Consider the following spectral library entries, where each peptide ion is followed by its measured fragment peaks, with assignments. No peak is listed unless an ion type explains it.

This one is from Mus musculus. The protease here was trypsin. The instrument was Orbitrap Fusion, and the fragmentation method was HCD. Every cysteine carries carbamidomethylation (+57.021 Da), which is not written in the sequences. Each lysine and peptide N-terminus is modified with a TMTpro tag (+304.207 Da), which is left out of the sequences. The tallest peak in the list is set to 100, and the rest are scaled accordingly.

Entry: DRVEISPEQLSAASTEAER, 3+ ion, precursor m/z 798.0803
175.119 64 y1
227.103 10 int. PE
305.216 18 tag ion
355.160 17 int. PEQ
375.198 25 y3
402.732 11 b4++
502.789 16 b6++
615.837 48 b8++
679.866 100 b9++
692.320 34 y6
736.408 39 b10++
763.360 52 y7
770.916 11 b11-H2O++
779.920 15 b11++
780.422 17 b11++ isotope
792.076 32 prec-H2O+++
806.440 13 b12-H2O++
815.442 20 b12++
834.395 47 y8
900.514 11 b5-NH3
921.426 98 y9
986.999 25 y18++
1004.572 11 b6
1034.507 38 y10
1145.538 16 y11-NH3
1162.563 25 y11
1230.659 16 b8
1291.620 16 y12
1388.656 22 y13
Assignment confidence: 99%